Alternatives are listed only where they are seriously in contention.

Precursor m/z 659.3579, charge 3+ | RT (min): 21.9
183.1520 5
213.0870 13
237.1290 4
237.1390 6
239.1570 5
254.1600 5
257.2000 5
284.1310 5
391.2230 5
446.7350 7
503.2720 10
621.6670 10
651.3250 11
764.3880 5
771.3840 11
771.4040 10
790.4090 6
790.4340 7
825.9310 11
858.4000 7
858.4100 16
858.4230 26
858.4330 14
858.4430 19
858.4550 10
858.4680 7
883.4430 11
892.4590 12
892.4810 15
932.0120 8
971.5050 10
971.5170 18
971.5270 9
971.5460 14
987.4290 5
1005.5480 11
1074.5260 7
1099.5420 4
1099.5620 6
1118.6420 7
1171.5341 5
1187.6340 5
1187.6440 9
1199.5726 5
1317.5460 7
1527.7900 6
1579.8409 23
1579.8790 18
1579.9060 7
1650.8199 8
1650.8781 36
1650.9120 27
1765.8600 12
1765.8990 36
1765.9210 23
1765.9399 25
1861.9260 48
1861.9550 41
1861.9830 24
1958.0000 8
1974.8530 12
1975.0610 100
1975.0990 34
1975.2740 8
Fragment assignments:
- 771.4040: y(7)
- 858.4330: y(8) +S
- 971.5170: y(9) +L
- 1099.5620: y(10) +Q
- 1579.8409: y(14)
- 790.4340: y(14)(2+)
- 1650.8781: y(15) +A
- 1765.9210: y(16) +D
- 621.6670: y(17)(3+) +P
- 1005.5480: b(9)
- 503.2720: b(9)(2+)
- 1118.6420: b(10) +L
- 1187.6440: b(11)-H2O
- 183.1520: a(2)
First choice: LPDAPRNLQLSLPREAEG (confidence 90%)
Mods: none
Chemical formula: C85H142N26O28
Monoisotopic mass: 1975.0487 Da
Mass error: +1.6 ppm
Matched intensity: 21%
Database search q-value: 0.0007
Protein match: Sortilin-related receptor (SORL1, Q92673)
Organism: Homo sapiens
Measured neutral mass: 1975.052 Da
Residues the ladder does not order: P5-L8, L12-G18

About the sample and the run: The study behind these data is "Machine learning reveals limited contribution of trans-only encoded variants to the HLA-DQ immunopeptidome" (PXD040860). Material from Homo sapiens was analysed. Recorded for this sample: run type: fraction series; strain: IHW09084; material: HLA-homozygous B lymphoblastoid cells; medium: RPMI with 15% fetal bovine serum and sodium pyruvate; extract: HLA-DQ-bound peptides (SPVL3 antibody affinity eluate); fraction: RP-HPLC fraction 21. Data were acquired on peptides that had not been treated with a protease. Note that the instrument was TripleTOF 5600.